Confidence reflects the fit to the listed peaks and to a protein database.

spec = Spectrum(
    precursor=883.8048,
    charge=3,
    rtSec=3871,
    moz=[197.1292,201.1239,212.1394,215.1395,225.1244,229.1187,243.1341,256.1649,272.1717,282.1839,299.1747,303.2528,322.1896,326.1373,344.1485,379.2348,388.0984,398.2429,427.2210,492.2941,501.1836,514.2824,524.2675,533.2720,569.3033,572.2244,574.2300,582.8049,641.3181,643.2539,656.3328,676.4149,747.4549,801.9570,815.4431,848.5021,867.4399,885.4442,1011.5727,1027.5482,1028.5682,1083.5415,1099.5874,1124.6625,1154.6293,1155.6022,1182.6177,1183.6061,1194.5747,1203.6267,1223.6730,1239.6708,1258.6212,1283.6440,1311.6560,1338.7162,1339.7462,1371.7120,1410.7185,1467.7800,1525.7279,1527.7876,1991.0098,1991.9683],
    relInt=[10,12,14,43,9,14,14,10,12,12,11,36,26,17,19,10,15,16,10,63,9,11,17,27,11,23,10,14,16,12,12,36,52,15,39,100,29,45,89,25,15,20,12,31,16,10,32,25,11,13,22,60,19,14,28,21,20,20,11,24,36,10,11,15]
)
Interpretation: EILDSRGNPTVEVDLYTAK[+56.0262]GLFR - very likely
Modified residues: propionylation on K19 | Precursor error: +4.4 ppm | Matched intensity: 64% | Bonds covered: 13 of 22 | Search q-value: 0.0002 | Protein: Gamma-enolase (ENO2, P09104) | Protein positions: 10-32 | Observed mass: 2648.393 Da
Peaks accounted for: [(322.1896, "y2+"), (492.2941, "y4+"), (676.4149, "y5+"), (747.4549, "y6+"), (848.5021, "y7+"), (1011.5727, "y8+"), (1124.6625, "y9+"), (1239.6708, "y10+"), (1338.7162, "y11+"), (1467.7800, "y12+"), (243.1341, "b2+"), (885.4442, "b8+"), (1083.5415, "b10+"), (1182.6177, "b11+"), (1311.6560, "b12+"), (656.3328, "b12++"), (1410.7185, "b13+"), (1525.7279, "b14+"), (225.1244, "b2-H2O+"), (867.4399, "b8-H2O+"), (533.2720, "b10-H2O++"), (582.8049, "b11-H2O++"), (1155.6022, "b21-H2O++"), (215.1395, "a2+"), (201.1239, "int TV"), (229.1187, "int LD"), (256.1649, "int AK[+56.0262]"), (326.1373, "int EVD-H2O"), (344.1485, "int EVD"), (427.2210, "int PTVE"), (641.3181, "int PTVEVD")]

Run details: The analysed material came from Homo sapiens. Recorded for this sample: strain: U2OS; material: cells (histone gel bands from total extract). Peptides were produced with trypsin as the protease. Acquisition: HCD on Q Exactive HF.